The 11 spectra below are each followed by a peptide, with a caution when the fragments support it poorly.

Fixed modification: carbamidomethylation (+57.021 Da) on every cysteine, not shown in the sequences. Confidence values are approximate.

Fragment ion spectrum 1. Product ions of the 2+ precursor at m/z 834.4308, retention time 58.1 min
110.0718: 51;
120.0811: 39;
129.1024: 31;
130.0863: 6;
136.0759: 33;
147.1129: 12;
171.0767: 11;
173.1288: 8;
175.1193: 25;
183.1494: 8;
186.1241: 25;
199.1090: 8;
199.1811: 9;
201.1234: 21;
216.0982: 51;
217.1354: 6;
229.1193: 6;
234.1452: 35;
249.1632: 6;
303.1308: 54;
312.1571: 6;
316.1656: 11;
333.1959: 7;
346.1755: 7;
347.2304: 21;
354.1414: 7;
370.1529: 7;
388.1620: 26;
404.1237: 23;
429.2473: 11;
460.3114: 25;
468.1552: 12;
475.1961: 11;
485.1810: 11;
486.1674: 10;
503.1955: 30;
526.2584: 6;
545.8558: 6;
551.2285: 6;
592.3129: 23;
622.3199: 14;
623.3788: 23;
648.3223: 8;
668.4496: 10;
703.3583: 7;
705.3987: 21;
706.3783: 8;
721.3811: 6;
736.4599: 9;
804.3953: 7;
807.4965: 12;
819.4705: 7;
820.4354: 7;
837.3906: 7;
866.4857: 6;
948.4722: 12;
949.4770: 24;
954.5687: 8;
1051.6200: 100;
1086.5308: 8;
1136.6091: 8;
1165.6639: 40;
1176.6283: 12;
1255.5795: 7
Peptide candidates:
1. [Acetyl]-NSCVNPFALYLLSK	confident, 99%
Modified residues: acetylation on the N-terminus
Matched intensity: 58%
What each peak is: imm(F) 120.0811, y1-H2O 129.1024, y1-NH3 130.0863, imm(Y) 136.0759, y1 147.1129, int LS-CO 173.1288, int LS 201.1234, a2 216.0982, y2 234.1452, int PFA 316.1656, y3 347.2304, b3 404.1237, int PFAL 429.2473, y4 460.3114, a4 475.1961, b4-H2O 485.1810, b4-NH3 486.1674, b4 503.1955, int PFALY 592.3129, y5 623.3788, int PFALYL 705.3987, y6 736.4599, y7 807.4965, y8 954.5687, y9 1051.6200, y10 1165.6639

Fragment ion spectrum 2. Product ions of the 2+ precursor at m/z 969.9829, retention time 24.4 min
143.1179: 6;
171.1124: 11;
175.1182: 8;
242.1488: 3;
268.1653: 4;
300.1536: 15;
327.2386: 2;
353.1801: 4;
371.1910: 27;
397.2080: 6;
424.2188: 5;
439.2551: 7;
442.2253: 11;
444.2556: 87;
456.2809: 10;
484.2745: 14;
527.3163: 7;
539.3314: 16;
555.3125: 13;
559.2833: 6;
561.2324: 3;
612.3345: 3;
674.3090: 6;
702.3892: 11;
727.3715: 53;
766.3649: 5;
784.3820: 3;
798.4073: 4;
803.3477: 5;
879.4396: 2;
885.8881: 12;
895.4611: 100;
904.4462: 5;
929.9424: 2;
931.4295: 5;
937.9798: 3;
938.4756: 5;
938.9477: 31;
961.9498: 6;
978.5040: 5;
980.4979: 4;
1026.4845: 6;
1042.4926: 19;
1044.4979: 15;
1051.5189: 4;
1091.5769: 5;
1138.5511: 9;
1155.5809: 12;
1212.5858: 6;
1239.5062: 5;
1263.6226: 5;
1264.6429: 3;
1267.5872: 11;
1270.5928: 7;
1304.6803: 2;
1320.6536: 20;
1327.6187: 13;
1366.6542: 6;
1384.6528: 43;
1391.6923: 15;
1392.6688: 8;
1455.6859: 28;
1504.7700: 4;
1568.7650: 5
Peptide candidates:
1. GLEALAGGDLM[Oxidation]PAPADPTAR	confident, 99%
Modified residues: oxidation on M11
Matched intensity: 76%
What each peak is: a2 143.1179, b2 171.1124, y1 175.1182, int LAG 242.1488, b3 300.1536, b4-H2O 353.1801, b4 371.1910, y4 444.2556, a5 456.2809, b5 484.2745, a6 527.3163, b6 555.3125, y5 559.2833, b7 612.3345, y7 727.3715, b9-H2O 766.3649, b9 784.3820, y8 798.4073, y9 895.4611, p-CH4SO²⁺ 937.9798, p-CH4SO²⁺ isotope 938.4756, y10-CH4SO 978.5040, b11-CH4SO 980.4979, b11-H2O 1026.4845, y10 1042.4926, b11 1044.4979, y11-CH4SO 1091.5769, y11-NH3 1138.5511, y11 1155.5809, b13 1212.5858, y13-CH4SO 1263.6226, y14-CH4SO 1320.6536, y13 1327.6187, y14 1384.6528, y15-CH4SO 1391.6923, y15 1455.6859, y16-CH4SO 1504.7700, y16 1568.7650

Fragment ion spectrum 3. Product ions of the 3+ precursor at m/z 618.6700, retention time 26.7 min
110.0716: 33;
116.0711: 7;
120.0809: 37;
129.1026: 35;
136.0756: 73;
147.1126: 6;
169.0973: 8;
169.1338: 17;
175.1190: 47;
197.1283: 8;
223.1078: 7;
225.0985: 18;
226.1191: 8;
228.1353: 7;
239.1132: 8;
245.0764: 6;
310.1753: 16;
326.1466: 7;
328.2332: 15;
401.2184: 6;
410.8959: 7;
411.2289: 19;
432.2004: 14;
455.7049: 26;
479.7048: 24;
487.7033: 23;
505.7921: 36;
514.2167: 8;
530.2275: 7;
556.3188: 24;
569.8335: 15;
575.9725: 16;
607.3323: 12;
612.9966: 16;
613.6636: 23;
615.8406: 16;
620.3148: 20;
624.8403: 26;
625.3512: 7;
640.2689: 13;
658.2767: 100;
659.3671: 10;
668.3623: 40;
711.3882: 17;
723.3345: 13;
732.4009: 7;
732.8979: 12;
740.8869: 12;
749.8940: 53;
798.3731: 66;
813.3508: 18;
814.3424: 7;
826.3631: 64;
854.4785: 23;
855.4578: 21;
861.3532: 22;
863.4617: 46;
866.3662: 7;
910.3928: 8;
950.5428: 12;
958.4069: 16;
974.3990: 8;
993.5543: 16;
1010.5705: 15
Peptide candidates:
1. KGGIYSHTPVSLGRPER	confident, 99%
Modified residues: none
Matched intensity: 39%
What each peak is: imm(H) 110.0716, imm(Y) 136.0756, b2-NH3 169.0973, y1 175.1190, b3-NH3 226.1191, int GGI 228.1353, int SHT 326.1466, y3 401.2184, y9²⁺ 505.7921, y10²⁺ 556.3188, y16³⁺ 575.9725, p-NH3³⁺ 612.9966, y11-H2O²⁺ 615.8406, y11²⁺ 624.8403, y12-H2O²⁺ 659.3671, y12²⁺ 668.3623, y13-H2O²⁺ 740.8869, y13²⁺ 749.8940, y16²⁺ 863.4617, y9-NH3 993.5543, y9 1010.5705

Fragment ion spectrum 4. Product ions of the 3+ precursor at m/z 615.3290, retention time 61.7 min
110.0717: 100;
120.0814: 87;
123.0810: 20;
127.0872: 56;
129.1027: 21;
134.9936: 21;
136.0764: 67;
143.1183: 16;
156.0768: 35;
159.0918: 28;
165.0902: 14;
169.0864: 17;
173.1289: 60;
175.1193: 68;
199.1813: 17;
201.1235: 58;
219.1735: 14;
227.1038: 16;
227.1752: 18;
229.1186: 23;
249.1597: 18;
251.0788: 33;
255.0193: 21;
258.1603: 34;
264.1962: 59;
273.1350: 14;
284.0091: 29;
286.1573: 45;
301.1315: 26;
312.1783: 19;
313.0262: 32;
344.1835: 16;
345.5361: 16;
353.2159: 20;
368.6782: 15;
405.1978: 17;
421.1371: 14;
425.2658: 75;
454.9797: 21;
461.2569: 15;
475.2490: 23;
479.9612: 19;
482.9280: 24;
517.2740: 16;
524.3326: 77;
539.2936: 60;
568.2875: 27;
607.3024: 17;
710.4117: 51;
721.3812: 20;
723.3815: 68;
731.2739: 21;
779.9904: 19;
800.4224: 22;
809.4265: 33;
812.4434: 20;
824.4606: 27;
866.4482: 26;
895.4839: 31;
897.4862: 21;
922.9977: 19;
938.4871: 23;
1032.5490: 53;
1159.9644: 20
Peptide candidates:
1. LDGIHYLHANWVLHR	confident, 99%
Modified residues: none
Matched intensity: 41%
What each peak is: imm(H) 110.0717, imm(Y) 136.0764, imm(W) 159.0918, y1 175.1193, a2 201.1235, b2 229.1186, y2 312.1783, y3 425.2658, b8²⁺ 475.2490, y4 524.3326, y13³⁺ 539.2936, y5 710.4117, y11²⁺ 723.3815, y6 824.4606, y7 895.4839, y8 1032.5490

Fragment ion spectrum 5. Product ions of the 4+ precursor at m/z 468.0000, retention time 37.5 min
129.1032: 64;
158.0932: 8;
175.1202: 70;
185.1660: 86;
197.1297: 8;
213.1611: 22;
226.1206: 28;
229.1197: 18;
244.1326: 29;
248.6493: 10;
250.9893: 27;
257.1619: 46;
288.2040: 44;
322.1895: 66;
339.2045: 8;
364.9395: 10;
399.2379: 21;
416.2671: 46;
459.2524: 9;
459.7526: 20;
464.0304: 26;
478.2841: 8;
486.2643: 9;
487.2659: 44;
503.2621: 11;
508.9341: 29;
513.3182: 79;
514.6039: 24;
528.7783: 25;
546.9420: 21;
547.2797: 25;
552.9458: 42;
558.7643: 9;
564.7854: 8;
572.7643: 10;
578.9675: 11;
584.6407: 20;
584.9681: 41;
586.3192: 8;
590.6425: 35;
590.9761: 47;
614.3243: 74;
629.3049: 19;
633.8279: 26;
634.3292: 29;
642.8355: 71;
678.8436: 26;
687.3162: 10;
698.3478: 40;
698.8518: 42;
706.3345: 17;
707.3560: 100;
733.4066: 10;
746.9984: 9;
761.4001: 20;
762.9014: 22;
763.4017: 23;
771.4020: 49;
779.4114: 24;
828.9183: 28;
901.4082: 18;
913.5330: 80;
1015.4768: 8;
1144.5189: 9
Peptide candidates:
1. VLDKELDREEEPQLR	confident, 99%
Modified residues: none
Matched intensity: 61%
What each peak is: y1-NH3 158.0932, y1 175.1202, a2 185.1660, b2 213.1611, int PQ 226.1206, int LD 229.1197, int DK 244.1326, y4-NH3²⁺ 248.6493, y4²⁺ 257.1619, y2 288.2040, int PQL 339.2045, y3-NH3 399.2379, y3 416.2671, y4 513.3182, y12³⁺ 514.6039, y8²⁺ 528.7783, y13³⁺ 552.9458, y14³⁺ 590.6425, y14³⁺ isotope 590.9761, b10²⁺ 614.3243, y10-H2O²⁺ 633.8279, y10-NH3²⁺ 634.3292, y10²⁺ 642.8355, b11²⁺ 678.8436, y11-H2O²⁺ 698.3478, y11-NH3²⁺ 698.8518, y11²⁺ 707.3560, y6 771.4020, y13²⁺ 828.9183

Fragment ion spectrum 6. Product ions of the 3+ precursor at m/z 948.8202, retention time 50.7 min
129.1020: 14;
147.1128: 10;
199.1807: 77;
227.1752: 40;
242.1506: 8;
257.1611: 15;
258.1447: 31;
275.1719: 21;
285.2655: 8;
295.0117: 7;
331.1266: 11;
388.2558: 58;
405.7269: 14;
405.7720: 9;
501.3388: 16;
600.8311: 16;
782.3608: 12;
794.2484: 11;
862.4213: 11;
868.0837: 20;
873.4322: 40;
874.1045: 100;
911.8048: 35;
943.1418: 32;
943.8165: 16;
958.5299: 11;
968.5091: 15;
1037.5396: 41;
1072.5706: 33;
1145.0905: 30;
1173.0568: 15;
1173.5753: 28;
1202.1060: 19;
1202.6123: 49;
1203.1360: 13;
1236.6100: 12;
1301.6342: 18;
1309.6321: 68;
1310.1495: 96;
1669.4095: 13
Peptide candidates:
1. ILSQDSQHVNLFFDKNDENVILQK	fairly confident, 90%
Modified residues: none
Matched intensity: 53%
What each peak is: y1-H2O 129.1020, y1 147.1128, a2 199.1807, b2 227.1752, int LQ 242.1506, y2-H2O 257.1611, y2-NH3 258.1447, y2 275.1719, int SQD 331.1266, y3 388.2558, y4 501.3388, y10²⁺ 600.8311, y22³⁺ 873.4322, p-NH3³⁺ 943.1418, y8 958.5299, y16²⁺ 968.5091, y9 1072.5706, y20²⁺ 1202.1060, y20²⁺ isotope 1202.6123, y22²⁺ 1309.6321

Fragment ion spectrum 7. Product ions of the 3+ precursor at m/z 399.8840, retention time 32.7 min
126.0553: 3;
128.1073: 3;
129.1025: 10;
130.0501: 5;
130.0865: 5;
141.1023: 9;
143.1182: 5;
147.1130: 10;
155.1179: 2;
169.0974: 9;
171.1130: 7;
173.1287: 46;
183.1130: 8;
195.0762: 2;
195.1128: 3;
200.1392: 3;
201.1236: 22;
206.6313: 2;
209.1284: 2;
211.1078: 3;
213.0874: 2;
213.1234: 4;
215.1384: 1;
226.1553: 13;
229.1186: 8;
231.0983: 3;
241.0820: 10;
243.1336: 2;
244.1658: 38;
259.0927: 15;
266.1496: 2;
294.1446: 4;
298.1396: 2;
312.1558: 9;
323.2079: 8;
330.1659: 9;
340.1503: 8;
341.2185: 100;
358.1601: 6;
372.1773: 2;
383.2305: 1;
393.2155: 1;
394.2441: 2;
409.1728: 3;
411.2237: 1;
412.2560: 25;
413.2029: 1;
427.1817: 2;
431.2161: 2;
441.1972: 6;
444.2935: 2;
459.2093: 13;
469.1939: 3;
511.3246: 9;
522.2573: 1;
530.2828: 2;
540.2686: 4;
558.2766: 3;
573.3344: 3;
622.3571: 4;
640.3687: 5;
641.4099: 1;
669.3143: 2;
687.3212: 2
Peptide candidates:
1. SIEEVEVAPPK	confident, 99%
Modified residues: none
Matched intensity: 88%
What each peak is: y1-H2O 129.1025, y1-NH3 130.0865, int AP-CO 141.1023, y1 147.1130, int AP 169.0974, y3²⁺ 171.1130, a2 173.1287, b2-H2O 183.1130, int PP 195.1128, b2 201.1236, y4²⁺ 206.6313, int EV-H2O 211.1078, int IE-CO 215.1384, y2-H2O 226.1553, int EV 229.1186, int EE-CO 231.0983, int EE-H2O 241.0820, int IE 243.1336, y2 244.1658, int EE 259.0927, int APP 266.1496, b3-H2O 312.1558, y3-H2O 323.2079, b3 330.1659, int EEV-H2O 340.1503, y3 341.2185, int EEV 358.1601, int IEE 372.1773, y4-H2O 394.2441, y4 412.2560, a4 431.2161, b4-H2O 441.1972, b4 459.2093, y5 511.3246, a5 530.2828, b5-H2O 540.2686, b5 558.2766, y6-H2O 622.3571, y6 640.3687, b6-H2O 669.3143, b6 687.3212

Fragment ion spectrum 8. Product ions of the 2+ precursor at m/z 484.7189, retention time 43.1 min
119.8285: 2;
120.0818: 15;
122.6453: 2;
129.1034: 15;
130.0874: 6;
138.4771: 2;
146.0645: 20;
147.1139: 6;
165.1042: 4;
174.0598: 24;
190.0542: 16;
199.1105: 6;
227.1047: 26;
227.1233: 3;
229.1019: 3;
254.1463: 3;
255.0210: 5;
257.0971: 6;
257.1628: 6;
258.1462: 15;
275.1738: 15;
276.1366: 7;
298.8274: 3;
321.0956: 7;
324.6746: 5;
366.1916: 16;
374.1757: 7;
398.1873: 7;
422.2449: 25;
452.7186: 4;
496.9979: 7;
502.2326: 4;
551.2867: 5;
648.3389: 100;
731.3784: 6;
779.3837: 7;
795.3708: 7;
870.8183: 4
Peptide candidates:
1. [Acetyl]-MM[Oxidation]PEFQK	tentative, 55%
2. [Acetyl]-M[Oxidation]MPEFQK	tentative, 45%
What each peak is, assuming the first: imm(F) 120.0818, y1-H2O 129.1034, y1-NH3 130.0874, a1 146.0645, y1 147.1139, b1 174.0598, int PE-CO 199.1105, int PE 227.1047, b2-CH4SO 257.0971, y2-H2O 257.1628, y2-NH3 258.1462, y2 275.1738, int FQ 276.1366, b2 321.0956, y5²⁺ 324.6746, y6-CH4SO²⁺ 366.1916, int PEF 374.1757, y6²⁺ 398.1873, y3 422.2449, p-CH4SO²⁺ 452.7186, int PEFQ 502.2326, y4 551.2867, y5 648.3389, y6-CH4SO 731.3784, y6 795.3708

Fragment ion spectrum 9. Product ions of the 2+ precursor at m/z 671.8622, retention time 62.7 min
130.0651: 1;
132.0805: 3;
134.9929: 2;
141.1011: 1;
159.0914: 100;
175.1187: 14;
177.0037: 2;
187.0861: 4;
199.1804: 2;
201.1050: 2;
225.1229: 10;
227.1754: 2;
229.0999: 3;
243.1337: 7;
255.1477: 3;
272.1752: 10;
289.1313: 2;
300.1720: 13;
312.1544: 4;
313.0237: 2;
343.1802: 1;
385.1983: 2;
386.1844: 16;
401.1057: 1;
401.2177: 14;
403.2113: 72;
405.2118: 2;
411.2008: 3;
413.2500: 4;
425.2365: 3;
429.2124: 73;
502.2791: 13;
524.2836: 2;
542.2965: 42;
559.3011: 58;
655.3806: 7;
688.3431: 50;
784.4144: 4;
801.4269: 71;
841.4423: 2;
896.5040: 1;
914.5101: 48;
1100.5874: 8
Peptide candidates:
1. LQ[Deamidated]WLLEGVPMR	confident, 99%
Modified residues: deamidation on Q2
Matched intensity: 95%
What each peak is: imm(W) 159.0914, y1 175.1187, int LL-CO 199.1804, int PM-CO 201.1050, b2-H2O 225.1229, int LL 227.1754, int PM 229.0999, b2 243.1337, int WL-CO 272.1752, y2-NH3 289.1313, int WL 300.1720, y3-H2O 385.1983, y3-NH3 386.1844, y7²⁺ 401.2177, y3 403.2113, b3-H2O 411.2008, b3 429.2124, y4 502.2791, b4-H2O 524.2836, b4 542.2965, y5 559.3011, b5 655.3806, y6 688.3431, y7 801.4269, b7 841.4423, y8-H2O 896.5040, y8 914.5101, y9 1100.5874

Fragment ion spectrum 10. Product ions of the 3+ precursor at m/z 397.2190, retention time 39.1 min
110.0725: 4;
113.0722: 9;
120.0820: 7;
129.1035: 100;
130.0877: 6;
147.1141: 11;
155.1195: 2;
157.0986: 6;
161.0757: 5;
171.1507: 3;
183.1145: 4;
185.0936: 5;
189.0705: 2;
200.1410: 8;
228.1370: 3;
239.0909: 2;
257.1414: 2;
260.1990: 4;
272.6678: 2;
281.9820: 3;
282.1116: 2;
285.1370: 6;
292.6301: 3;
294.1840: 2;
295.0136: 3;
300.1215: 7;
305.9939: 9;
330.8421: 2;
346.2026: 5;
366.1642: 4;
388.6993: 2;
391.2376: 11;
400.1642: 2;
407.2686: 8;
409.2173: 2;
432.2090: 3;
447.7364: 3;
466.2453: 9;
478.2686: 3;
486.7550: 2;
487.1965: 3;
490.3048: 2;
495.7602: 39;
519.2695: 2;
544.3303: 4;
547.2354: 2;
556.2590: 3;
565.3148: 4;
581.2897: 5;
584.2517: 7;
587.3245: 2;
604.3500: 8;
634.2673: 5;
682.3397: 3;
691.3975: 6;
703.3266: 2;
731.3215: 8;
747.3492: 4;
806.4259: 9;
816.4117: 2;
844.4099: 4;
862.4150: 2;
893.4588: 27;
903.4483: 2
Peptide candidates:
1. AKPSDFHFLK	confident, 99%
Modified residues: none
Matched intensity: 66%
What each peak is: imm(H) 110.0725, imm(F) 120.0820, y1-H2O 129.1035, y1-NH3 130.0877, y1 147.1141, b2-NH3 183.1145, b2 200.1410, y2 260.1990, y4²⁺ 272.6678, int PSD-H2O 282.1116, int PSD 300.1215, y8³⁺ 330.8421, y5²⁺ 346.2026, int DFH 400.1642, y3 407.2686, int FHF 432.2090, y8-H2O²⁺ 486.7550, int SDFH 487.1965, y8²⁺ 495.7602, y4 544.3303, int DFHF 547.2354, int PSDFH 584.2517, y5 691.3975, int PSDFHF 731.3215, y6 806.4259, y7 893.4588

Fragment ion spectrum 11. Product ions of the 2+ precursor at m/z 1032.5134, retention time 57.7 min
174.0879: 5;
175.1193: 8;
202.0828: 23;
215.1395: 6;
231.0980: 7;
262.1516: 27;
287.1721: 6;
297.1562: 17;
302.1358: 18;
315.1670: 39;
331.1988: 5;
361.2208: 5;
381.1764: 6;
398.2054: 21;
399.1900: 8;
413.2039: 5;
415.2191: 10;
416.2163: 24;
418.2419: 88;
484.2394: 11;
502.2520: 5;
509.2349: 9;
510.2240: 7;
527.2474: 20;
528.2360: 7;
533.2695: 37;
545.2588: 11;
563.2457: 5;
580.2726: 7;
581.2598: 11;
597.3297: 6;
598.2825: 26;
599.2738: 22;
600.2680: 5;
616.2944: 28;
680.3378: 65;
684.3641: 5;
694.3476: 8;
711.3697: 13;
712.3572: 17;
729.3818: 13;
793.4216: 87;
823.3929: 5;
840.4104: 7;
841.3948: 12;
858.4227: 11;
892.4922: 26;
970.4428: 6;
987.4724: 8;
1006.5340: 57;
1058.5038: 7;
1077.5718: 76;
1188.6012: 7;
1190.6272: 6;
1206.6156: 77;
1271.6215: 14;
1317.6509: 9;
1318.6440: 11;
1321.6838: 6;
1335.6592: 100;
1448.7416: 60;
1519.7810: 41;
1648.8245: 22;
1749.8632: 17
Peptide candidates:
1. NSLTEALEEANVLFDGVSR	confident, 99%
Modified residues: none
Matched intensity: 92%
What each peak is: a2 174.0879, y1 175.1193, b2 202.0828, int LT 215.1395, int TE 231.0980, y2 262.1516, a3 287.1721, b3-H2O 297.1562, int TEA 302.1358, b3 315.1670, y3 361.2208, b4-H2O 398.2054, b4-NH3 399.1900, int LTEA 415.2191, b4 416.2163, y4 418.2419, b5-H2O 527.2474, b5-NH3 528.2360, y5 533.2695, b5 545.2588, b6-H2O 598.2825, b6-NH3 599.2738, b6 616.2944, y6 680.3378, b7-H2O 711.3697, b7-NH3 712.3572, b7 729.3818, y7 793.4216, b8-H2O 840.4104, b8-NH3 841.3948, b8 858.4227, y8 892.4922, b9-NH3 970.4428, b9 987.4724, y9 1006.5340, b10 1058.5038, y10 1077.5718, y11-H2O 1188.6012, y11 1206.6156, b12 1271.6215, y12-H2O 1317.6509, y12-H2O isotope 1318.6440, y12 1335.6592, y13 1448.7416, y14 1519.7810, y15 1648.8245, y16 1749.8632

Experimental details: The specimen is from Homo sapiens. Fragmentation: HCD.